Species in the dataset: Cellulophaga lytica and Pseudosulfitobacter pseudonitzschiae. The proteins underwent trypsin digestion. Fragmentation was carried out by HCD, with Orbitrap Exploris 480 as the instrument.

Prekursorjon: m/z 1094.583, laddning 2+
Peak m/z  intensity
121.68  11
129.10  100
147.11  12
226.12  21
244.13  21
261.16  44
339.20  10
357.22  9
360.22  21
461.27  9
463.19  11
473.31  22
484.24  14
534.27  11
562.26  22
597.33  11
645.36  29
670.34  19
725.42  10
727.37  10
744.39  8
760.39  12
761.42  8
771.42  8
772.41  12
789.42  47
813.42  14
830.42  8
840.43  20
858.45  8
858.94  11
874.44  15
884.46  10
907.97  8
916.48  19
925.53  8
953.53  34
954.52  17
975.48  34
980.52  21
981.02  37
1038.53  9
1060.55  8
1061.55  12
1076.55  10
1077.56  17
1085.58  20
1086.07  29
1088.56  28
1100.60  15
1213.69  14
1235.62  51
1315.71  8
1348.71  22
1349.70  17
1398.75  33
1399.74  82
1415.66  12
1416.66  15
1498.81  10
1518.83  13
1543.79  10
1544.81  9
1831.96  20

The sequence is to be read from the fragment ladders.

Converting the precursor at m/z 1094.583 (2+) to neutral mass gives 2187.151 Da.

Here is the y series, read from the C-terminus and starting from water plus a proton (19.018):
y1 147.11: +128.09 = K
y2 261.16: +114.05 = N
y3 360.22: +99.06 = V
y4 473.31: +113.09 = L/I
y6 645.36: +172.05 = possibly D + G
y7 760.39: +115.03 = D
y8 874.44: +114.05 = N
y9 975.48: +101.04 = T
y10 1088.56: +113.08 = L/I
y11 1235.62: +147.06 = F
y12 1348.71: +113.09 = L/I
y14 1518.83: +170.12 = possibly A + V, or G + L/I
y? 1831.96: +313.13 = a gap (residues unknown)
The gap from the last y ion to the whole peptide (MH+) is 356.20, which corresponds to a gap (residues unknown)

b series | from N-terminus | start H+ (1.007):
b? 357.22: +356.21 = a gap (residues unknown)
b? 670.34: +313.12 = a gap (residues unknown)
b? 727.37: +57.03 = G
b? 953.53: +226.16 = a gap consistent with L/I + L/I
b? 1100.60: +147.07 = F
b? 1213.69: +113.09 = L/I
b? 1543.79: +330.10 = a gap (residues unknown)

b 727.37 plus y 1348.71 differs from the neutral mass plus two protons by 113.09 = L/I

Partial sequence: <356.21><313.12>GLLFLTND<172.05>LVNK. L stands for leucine or isoleucine, which have the same mass.

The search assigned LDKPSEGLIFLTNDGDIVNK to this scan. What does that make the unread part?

LDK accounts for the 356.21 gap (calc. 356.206).
PSE accounts for the 313.12 gap (calc. 313.127).
GD accounts for the 172.05 gap (calc. 172.048).
Peptide mass: 2187.142 Da (calculated).

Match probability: 99%
Identified fragments:
- 129.10: y1-H2O
- 147.11: y1
- 244.13: y2-NH3
- 261.16: y2
- 339.20: b3-H2O
- 357.22: b3
- 360.22: y3
- 473.31: y4
- 484.24: int PSEGL
- 597.33: int PSEGLI
- 645.36: y6
- 670.34: b6
- 727.37: b7
- 760.39: y7
- 772.41: b14^2
- 840.43: b8
- 858.94: y16-H2O^2
- 874.44: y8
- 907.97: y17-NH3^2
- 916.48: y17^2
- 953.53: b9
- 975.48: y9
- 980.52: y18^2
- 981.02: y18^2 13C
- 1085.58: precursor-H2O^2
- 1086.07: precursor-NH3^2
- 1088.56: y10
- 1100.60: b10
- 1213.69: b11
- 1235.62: y11
- 1348.71: y12
- 1518.83: y14
- 1543.79: b14
- 1831.96: y17